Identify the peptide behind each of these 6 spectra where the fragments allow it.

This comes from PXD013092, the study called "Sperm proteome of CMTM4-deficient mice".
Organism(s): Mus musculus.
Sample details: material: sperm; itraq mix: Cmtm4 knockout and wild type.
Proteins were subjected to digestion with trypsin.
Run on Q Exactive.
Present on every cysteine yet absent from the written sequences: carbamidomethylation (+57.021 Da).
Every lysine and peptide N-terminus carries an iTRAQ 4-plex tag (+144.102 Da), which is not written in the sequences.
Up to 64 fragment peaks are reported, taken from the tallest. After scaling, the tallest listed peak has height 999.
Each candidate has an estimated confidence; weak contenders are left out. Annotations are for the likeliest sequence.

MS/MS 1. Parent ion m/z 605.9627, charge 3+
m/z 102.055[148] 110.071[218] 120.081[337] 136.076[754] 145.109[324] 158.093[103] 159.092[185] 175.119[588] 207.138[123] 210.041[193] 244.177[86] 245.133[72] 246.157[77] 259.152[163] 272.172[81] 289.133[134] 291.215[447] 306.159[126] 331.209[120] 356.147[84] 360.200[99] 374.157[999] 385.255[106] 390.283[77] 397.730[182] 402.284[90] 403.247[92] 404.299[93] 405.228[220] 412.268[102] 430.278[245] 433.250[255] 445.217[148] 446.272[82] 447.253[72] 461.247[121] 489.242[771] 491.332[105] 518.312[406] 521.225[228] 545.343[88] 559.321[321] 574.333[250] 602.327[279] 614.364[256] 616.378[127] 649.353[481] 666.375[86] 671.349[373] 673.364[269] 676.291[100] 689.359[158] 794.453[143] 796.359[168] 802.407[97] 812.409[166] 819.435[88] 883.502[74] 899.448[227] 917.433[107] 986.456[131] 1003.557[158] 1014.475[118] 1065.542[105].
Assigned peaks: 175.12: y1 +R; 306.16: y2 +M; 405.23: y3 +V; 518.31: y4 +L; 649.35: y5 +M; 812.41: y6 +Y; 899.45: y7 +S; 1014.48: y8 +D; 244.18: b1 +V; 331.21: b2 +S; 430.28: b3 +V; 559.32: b4 +E; 673.36: b5 +N; 802.41: b6 +E; 917.43: b7 +D; 158.09: y1-NH3; 289.13: y2-NH3; 412.27: b3-H2O; 986.46: b8-H2O; 402.28: a3; 102.06: E immonium; 136.08: Y immonium; 145.11: tag ion
Potential peptides:
1) VSVENEDSYMLVMR [0.99]

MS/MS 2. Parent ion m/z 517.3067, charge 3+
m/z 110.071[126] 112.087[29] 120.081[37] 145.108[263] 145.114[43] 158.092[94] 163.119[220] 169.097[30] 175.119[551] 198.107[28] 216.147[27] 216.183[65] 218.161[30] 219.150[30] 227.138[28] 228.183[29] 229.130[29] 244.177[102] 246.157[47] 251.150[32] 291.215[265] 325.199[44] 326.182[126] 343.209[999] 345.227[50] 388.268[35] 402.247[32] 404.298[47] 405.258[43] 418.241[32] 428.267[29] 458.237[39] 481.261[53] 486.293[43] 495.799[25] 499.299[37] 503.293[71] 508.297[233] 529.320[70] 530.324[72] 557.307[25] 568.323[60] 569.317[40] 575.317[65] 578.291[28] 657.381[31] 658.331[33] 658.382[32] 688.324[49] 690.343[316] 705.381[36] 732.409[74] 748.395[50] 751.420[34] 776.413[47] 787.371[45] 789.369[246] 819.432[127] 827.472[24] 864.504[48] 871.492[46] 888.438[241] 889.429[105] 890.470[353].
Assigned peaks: 291.22: y1 +K; 499.30: y7²⁺; 246.16: b1 +T; 345.23: b2 +V; 218.16: a1; 388.27: a3; 110.07: H immonium; 145.11: tag ion
Potential peptides:
1) TVAHIQTVQHK [0.65]
2) VCKGPRAVFAR via the M+1 peak [0.05]
3) another sequence or form [0.30]

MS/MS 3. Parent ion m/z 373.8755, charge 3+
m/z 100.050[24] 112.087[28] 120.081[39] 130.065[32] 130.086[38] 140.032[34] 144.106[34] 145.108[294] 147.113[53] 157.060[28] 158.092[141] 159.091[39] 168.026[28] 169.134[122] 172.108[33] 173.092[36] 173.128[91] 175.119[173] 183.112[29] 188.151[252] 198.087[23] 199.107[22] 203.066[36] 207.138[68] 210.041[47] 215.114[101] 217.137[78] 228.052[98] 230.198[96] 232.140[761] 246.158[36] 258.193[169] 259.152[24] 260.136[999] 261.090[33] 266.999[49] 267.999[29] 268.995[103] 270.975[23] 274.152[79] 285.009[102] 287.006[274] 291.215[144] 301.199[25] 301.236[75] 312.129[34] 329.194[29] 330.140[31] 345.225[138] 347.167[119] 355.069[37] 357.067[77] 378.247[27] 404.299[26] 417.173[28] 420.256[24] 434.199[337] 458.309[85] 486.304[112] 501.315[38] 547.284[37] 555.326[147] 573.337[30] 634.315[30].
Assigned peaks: 175.12: y1 +R; 232.14: y2 +G; 347.17: y3 +D; 434.20: y4 +S; 547.28: y5 +I; 634.32: y6 +S; 260.14: b1 +D; 486.30: b3 +LL; 573.34: b4 +S; 158.09: y1-NH3; 215.11: y2-NH3; 330.14: y3-NH3; 417.17: y4-NH3; 555.33: b4-H2O; 345.23: a2; 458.31: a3; 203.07: internal-SD; 112.09: R-NH3 immonium; 145.11: tag ion
Potential peptides:
1) DLLSISDGR [0.99]

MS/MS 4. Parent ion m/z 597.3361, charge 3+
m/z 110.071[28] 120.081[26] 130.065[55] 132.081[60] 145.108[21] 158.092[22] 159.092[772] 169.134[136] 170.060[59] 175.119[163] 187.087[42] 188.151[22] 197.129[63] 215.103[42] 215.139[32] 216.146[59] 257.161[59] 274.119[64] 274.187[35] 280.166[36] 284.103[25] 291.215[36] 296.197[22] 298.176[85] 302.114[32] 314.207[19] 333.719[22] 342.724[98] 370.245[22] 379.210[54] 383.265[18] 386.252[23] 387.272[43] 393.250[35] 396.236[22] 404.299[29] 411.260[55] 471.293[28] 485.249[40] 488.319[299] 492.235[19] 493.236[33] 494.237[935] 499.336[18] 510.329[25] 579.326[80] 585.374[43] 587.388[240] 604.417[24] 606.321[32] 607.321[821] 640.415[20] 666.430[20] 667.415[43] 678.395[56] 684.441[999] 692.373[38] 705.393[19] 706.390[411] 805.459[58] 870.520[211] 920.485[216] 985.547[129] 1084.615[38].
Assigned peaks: 175.12: y1 +R; 274.19: y2 +V; 387.27: y3 +L; 488.32: y4 +T; 587.39: y5 +V; 684.44: y6 +P; 342.72: y6²⁺; 870.52: y7 +W; 985.55: y8 +D; 1084.62: y9 +V; 216.15: b1 +A; 379.21: b2 +Y; 494.24: b3 +D; 607.32: b4 +L; 706.39: b5 +V; 805.46: b6 +V; 920.49: b7 +D; 158.09: y1-NH3; 257.16: y2-NH3; 370.25: y3-NH3; 471.29: y4-NH3; 666.43: y6-H2O; 667.42: y6-NH3; 333.72: y6-H2O²⁺; 188.15: a1; 579.33: a4; 678.40: a5; 169.13: internal-PV-CO; 197.13: internal-PV; 215.10: internal-VD; 215.14: internal-TL; 274.12: internal-DW-CO; 280.17: internal-PVT-H2O; 296.20: internal-VTL-H2O; 298.18: internal-PVT; 302.11: internal-DW; 314.21: internal-VTL; 411.26: internal-PVTL; 510.33: internal-PVTLV; 159.09: W immonium; 145.11: tag ion
Potential peptides:
1) AYDLVVDWPVTLVR [0.99]

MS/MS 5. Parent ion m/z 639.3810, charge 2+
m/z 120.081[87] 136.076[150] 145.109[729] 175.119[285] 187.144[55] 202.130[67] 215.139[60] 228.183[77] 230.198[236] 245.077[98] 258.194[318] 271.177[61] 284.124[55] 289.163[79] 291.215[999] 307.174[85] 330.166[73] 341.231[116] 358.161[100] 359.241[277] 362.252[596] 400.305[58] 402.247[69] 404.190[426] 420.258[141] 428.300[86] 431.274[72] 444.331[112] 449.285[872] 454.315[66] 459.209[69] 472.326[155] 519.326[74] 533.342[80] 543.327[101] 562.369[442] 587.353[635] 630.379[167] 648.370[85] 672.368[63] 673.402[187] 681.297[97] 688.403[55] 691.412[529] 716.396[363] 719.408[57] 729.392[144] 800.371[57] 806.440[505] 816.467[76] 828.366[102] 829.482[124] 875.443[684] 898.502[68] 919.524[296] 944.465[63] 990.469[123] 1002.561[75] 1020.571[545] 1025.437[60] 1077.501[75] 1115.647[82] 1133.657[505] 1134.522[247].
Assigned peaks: 291.22: y1 +K; 362.25: y2 +A; 449.29: y3 +S; 562.37: y4 +L; 691.41: y5 +E; 806.44: y6 +D; 919.52: y7 +L; 1020.57: y8 +T; 258.19: b1 +L; 359.24: b2 +T; 472.33: b3 +L; 587.35: b4 +D; 716.40: b5 +E; 829.48: b6 +L; 431.27: y3-H2O; 673.40: y5-H2O; 1002.56: y8-H2O; 341.23: b2-H2O; 454.32: b3-H2O; 898.50: b7-H2O; 230.20: a1; 444.33: a3; 688.40: a5; 630.38: precursor-H2O²⁺; 187.14: internal-TL-CO; 215.14: internal-TL; 245.08: internal-DE; 330.17: internal-TLD; 358.16: internal-LDE; 459.21: internal-TLDE; 145.11: tag ion
Potential peptides:
1) LTLDELSAK [0.99]

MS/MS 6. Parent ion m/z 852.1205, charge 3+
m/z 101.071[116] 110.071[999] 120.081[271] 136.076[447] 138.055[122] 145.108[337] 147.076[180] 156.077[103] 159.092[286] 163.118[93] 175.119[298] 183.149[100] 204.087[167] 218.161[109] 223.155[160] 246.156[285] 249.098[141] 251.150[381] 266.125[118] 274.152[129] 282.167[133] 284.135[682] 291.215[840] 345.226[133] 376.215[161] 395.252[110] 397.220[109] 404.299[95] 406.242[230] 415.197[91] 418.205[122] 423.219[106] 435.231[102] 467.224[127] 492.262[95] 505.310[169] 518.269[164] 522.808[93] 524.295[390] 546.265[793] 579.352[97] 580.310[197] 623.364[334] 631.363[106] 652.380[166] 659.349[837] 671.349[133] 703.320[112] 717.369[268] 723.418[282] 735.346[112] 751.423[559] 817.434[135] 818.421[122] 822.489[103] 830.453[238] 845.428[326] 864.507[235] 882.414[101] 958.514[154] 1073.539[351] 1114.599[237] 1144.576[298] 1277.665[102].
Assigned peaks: 175.12: y1 +R; 467.22: y3 +YE; 580.31: y4 +L; 717.37: y5 +H; 830.45: y6 +L; 1114.60: y9 +GNI; 1277.67: y10 +Y; 282.17: b1 +H; 395.25: b2 +I; 524.30: b3 +E; 623.36: b4 +V; 751.42: b5 +Q; 376.22: b5²⁺; 864.51: b6 +I; 101.07: Q immonium; 110.07: H immonium; 136.08: Y immonium; 145.11: tag ion
Potential peptides:
1) HIEVQILGDQYGNILHLYER [0.99]